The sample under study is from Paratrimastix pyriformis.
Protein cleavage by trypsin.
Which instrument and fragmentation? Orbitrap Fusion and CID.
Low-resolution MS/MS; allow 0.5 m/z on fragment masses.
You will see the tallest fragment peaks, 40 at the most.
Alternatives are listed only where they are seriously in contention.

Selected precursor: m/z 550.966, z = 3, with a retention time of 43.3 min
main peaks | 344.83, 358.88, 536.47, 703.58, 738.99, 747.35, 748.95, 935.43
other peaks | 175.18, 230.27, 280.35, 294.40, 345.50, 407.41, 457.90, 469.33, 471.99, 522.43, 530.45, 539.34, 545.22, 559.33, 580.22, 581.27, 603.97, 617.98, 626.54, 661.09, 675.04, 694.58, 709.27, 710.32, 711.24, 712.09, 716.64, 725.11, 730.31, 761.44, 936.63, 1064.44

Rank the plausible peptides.
(tmt)-K(tmt)EPEEYNGAR
Conf.: secure, 99%

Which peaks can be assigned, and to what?
y1 (175.18), b1^2+ (294.40), b2^2+ (358.88), b3^2+ (407.41), b4^2+ (471.99), b5^2+ (536.47), parent-18^3+ (545.22), a1 (559.33), y5 (580.22), y5 iso1 (581.27), b6^2+ (617.98), b7^2+ (675.04), b8-18^2+ (694.58), b8^2+ (703.58), y6 (709.27), y6 iso1 (710.32), b2 (716.64), b9-18^2+ or b9-17^2+ (730.31), b9^2+ (738.99), y8 (935.43), y8 iso1 (936.63), y9 (1064.44)

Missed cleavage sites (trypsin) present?
Yes: after K1 (1 in all).

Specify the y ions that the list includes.
y1, y5, y6, y8 and y9.